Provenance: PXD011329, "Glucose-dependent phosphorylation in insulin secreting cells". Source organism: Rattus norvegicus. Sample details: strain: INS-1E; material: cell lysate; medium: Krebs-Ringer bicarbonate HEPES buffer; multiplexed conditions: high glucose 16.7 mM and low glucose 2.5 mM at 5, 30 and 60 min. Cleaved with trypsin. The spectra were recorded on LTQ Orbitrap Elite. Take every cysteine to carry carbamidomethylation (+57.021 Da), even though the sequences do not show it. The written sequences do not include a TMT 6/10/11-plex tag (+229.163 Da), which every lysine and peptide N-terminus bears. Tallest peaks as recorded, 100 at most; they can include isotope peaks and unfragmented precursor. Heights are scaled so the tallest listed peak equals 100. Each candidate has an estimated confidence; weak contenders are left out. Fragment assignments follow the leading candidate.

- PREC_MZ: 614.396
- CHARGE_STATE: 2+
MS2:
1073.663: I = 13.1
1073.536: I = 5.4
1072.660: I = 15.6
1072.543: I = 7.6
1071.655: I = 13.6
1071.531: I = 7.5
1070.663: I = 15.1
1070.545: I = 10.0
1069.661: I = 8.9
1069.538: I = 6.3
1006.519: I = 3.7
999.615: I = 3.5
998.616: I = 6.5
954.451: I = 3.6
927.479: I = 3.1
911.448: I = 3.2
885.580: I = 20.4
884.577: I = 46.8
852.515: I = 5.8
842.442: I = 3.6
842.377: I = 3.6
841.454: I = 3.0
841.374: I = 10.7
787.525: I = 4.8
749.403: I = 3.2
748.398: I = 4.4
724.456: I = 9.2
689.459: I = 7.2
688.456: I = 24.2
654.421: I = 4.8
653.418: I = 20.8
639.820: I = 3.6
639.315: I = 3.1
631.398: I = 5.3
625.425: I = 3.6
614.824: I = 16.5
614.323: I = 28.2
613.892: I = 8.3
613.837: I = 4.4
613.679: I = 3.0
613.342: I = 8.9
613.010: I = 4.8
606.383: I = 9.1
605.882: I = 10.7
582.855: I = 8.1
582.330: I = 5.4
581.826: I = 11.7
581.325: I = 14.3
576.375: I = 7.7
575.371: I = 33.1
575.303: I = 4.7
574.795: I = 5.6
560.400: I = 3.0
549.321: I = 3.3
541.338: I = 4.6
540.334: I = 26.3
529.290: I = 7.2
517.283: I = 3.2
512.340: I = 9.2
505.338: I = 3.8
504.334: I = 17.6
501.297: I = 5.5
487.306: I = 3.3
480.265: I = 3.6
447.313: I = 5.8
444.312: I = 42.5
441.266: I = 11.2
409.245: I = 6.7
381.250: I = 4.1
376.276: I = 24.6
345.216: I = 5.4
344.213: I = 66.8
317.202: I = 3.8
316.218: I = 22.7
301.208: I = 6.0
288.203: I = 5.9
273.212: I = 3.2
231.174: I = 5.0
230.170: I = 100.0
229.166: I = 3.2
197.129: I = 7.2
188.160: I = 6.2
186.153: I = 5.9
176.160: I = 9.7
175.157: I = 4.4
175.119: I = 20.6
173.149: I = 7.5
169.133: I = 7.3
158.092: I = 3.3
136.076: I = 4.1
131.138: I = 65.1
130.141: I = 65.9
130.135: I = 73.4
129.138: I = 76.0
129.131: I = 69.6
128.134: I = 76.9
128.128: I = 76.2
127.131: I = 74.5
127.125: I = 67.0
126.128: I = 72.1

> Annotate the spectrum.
[(376.276, "y(1) +K"), (504.334, "y(2) +Q"), (575.371, "y(3) +A"), (688.456, "y(4) +I"), (787.525, "y(5) +V"), (884.577, "y(6) +P"), (344.213, "b(1) +N"), (441.266, "b(2) +P"), (540.334, "b(3) +V"), (653.418, "b(4) +I"), (724.456, "b(5) +A"), (852.515, "b(6) +Q"), (487.306, "y(2)-NH3"), (316.218, "a(1)"), (512.340, "a(3)"), (625.425, "a(4)"), (605.882, "precursor-NH3^2"), (381.250, "int. PVIA"), (230.170, "intact tag"), (126.128, "reporter ion"), (127.125, "reporter ion"), (127.131, "reporter ion"), (128.128, "reporter ion"), (128.134, "reporter ion"), (129.131, "reporter ion"), (129.138, "reporter ion"), (130.135, "reporter ion"), (130.141, "reporter ion"), (131.138, "reporter ion"), (231.174, "intact tag isotope"), (345.216, "b(1) isotope"), (505.338, "y(2) isotope"), (541.338, "b(3) isotope"), (576.375, "y(3) isotope"), (606.383, "precursor-NH3^2 isotope"), (654.421, "b(4) isotope"), (689.459, "y(4) isotope"), (885.580, "y(6) isotope")]

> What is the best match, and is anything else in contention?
{"NPVIAQK": "99%"}

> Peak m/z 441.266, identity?
For m/z 441.266, the assignment is b(2): the first 2 residues (NP), charge 1+.